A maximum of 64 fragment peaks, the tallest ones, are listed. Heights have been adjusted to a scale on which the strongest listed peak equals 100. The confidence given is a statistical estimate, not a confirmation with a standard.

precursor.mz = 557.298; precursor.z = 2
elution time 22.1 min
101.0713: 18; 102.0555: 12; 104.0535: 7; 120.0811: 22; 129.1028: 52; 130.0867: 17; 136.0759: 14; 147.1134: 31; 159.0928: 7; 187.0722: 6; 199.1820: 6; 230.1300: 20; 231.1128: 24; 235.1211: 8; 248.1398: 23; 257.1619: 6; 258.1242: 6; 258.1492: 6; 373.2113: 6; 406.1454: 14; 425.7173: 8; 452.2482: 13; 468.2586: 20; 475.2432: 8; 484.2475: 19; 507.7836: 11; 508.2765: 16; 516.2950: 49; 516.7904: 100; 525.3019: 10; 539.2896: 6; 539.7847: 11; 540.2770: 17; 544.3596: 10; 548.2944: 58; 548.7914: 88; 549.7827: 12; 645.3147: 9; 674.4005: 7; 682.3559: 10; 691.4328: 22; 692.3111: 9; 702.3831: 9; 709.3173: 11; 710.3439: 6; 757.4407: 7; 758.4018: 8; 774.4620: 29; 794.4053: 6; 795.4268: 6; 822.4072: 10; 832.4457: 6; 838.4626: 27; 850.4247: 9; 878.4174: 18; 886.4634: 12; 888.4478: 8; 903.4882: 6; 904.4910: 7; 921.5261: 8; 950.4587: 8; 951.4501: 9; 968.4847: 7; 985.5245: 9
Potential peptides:
* QFM(+15.99)FRLQK (confidence 0.99)
Chemical formula: C51H80N14O12S; Calculated mass: 1112.5801 Da; Explained intensity: 50%; Backbone bonds with an ion: 5 of 7; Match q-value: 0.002; Observed mass: 1112.581 Da
What each peak is: [(101.0713, "a1"), (104.0535, "imm(M)"), (120.0811, "imm(F)"), (129.1028, "y1-H2O"), (130.0867, "y1-NH3"), (147.1134, "y1"), (248.1398, "a2"), (257.1619, "y2-H2O"), (258.1242, "b2-H2O"), (258.1492, "y2-NH3"), (406.1454, "b3-NH3"), (475.2432, "b7-H2O(2+)"), (484.2475, "b7(2+)"), (525.3019, "prec-CH4SO(2+)"), (544.3596, "y4"), (548.2944, "prec-H2O(2+)"), (548.7914, "prec-NH3(2+)"), (674.4005, "y5-NH3"), (691.4328, "y5"), (709.3173, "b5-NH3"), (774.4620, "y6-CH4SO"), (822.4072, "b6-NH3"), (838.4626, "y6"), (903.4882, "b7-CH4SO"), (950.4587, "b7-NH3"), (985.5245, "y7")]

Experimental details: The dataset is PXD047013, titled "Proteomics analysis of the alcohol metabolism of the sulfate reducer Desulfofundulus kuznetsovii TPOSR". The sample derives from Desulfofundulus sp. TPOSR. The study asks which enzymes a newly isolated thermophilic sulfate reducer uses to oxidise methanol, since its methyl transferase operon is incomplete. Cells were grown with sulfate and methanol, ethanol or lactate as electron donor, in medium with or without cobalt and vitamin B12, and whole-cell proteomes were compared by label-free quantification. Conditions of this sample: strain: TPOSR (DSM 110707); genome: GCF_011393055.1; material: cells; treatment: lactate (20 mM) as electron donor; time: mid-exponential phase. Digested with trypsin. Instrument used: Orbitrap Exploris 480. Fragmentation used: HCD.